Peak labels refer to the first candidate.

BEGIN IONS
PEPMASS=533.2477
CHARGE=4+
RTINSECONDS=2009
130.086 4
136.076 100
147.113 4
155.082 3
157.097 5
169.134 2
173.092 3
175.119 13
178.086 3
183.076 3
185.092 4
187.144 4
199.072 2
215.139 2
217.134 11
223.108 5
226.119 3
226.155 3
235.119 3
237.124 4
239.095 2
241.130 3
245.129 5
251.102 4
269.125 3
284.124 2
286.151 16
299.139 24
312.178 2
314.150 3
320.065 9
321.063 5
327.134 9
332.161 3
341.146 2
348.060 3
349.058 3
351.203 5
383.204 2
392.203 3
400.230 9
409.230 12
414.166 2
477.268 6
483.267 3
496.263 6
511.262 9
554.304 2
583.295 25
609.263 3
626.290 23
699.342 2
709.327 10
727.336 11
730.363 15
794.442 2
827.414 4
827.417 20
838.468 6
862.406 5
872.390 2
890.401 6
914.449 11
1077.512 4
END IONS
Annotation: 136.076 [Y immonium]; 157.097 [SP-CO internal]; 175.119 [y1]; 185.092 [SP internal]; 217.134 [PF-CO internal]; 223.108 [YS-CO internal]; 226.119 [PQ internal]; 235.119 [PH internal]; 245.129 [PF internal]; 251.102 [YS internal]; 269.125 [b2-NH3]; 286.151 [b2]; 299.139 [YY-CO internal]; 312.178 [y2]; 314.150 [SPF-H2O internal]; 327.134 [YY internal]; 332.161 [SPF internal]; 341.146 [PQD internal]; 383.204 [b3]; 392.203 [y3-NH3]; 409.230 [y3]; 414.166 [YYS internal]; 483.267 [a4]; 496.263 [y4]; 511.262 [b4]; 583.295 [y5]; 609.263 [b5-NH3]; 626.290 [b5]; 699.342 [a6]; 709.327 [b6-H2O]; 727.336 [b6]; 730.363 [y6]; 827.414 [y7]; 862.406 [a7]; 872.390 [b7-H2O]; 890.401 [b7]; 914.449 [y8]; 1077.512 [y9]
Proposed peptide: REPQDTYYYSPFSSPHR (almost certain, 99%)
Chemical formula: C96H132N26O30
Precursor mass error: +0.7 ppm
Cleavages seen: 15 of 16
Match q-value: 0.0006
Organism: Equus caballus
Specificity: one end was not made by the enzyme
Order not fixed by the main ion series: R1-E2

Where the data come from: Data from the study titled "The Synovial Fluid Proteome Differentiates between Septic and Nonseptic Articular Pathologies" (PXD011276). Sampled organism(s): Equus caballus. Recorded for this sample: material: synovial fluid; health: osteochondrosis; extract: ProteoMiner low-abundance protein enrichment, on-bead tryptic digest. Digestion enzyme: trypsin. The peptides were measured on Q Exactive.